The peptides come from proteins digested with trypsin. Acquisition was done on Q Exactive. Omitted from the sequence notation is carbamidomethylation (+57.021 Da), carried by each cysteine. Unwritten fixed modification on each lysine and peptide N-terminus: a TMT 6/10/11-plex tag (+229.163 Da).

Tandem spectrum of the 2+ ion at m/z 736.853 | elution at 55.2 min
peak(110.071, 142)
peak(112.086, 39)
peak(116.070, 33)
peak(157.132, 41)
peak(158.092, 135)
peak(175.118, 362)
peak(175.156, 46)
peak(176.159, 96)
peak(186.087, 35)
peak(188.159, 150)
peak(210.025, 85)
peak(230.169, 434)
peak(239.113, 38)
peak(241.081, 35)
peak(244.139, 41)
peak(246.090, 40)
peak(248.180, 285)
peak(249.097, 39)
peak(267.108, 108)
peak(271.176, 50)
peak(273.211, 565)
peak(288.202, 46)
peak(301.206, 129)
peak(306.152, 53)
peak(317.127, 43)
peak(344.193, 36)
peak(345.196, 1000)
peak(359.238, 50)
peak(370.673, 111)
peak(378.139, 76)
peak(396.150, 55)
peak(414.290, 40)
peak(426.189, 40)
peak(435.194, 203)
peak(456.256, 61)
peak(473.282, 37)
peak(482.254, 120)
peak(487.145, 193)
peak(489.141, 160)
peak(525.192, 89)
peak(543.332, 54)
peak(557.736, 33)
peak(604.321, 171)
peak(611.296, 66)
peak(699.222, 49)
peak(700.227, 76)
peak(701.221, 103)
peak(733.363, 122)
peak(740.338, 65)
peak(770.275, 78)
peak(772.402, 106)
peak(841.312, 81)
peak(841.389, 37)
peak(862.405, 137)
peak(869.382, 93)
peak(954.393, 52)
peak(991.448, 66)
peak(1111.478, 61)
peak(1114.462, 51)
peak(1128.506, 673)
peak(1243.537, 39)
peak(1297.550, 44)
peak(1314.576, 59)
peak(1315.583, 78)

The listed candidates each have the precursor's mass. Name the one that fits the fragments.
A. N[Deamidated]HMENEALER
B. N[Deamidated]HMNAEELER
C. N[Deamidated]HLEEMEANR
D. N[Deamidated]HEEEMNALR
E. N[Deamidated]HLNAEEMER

Answer: D (N[Deamidated]HEEEMNALR). Matched b and y ions by option: 5 for A, 5 for B, 5 for C, 17 for D and 6 for E.

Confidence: confident, 99%
Annotated peaks: 175.118 -> y1 | 288.202 -> y2 | 359.238 -> y3 | 473.282 -> y4 | 604.321 -> y5 | 733.363 -> y6 | 862.405 -> y7 | 991.448 -> y8 | 1128.506 -> y9 | 345.196 -> b1 | 482.254 -> b2 | 611.296 -> b3 | 740.338 -> b4 | 869.382 -> b5 | 435.194 -> b5++ | 1114.462 -> b7 | 557.736 -> b7++ | 158.092 -> y1-NH3 | 271.176 -> y2-NH3 | 456.256 -> y4-NH3 | 1111.478 -> y9-NH3 | 426.189 -> b5-H2O++ | 841.389 -> a5 | 186.087 -> int. NA | 239.113 -> int. HE-CO | 246.090 -> int. MN | 249.097 -> int. HE-H2O | 267.108 -> int. HE | 317.127 -> int. MNA | 378.139 -> int. HEE-H2O | 396.150 -> int. HEE | 525.192 -> int. HEEE | 110.071 -> imm H | 112.086 -> imm R-NH3 | 230.169 -> whole tag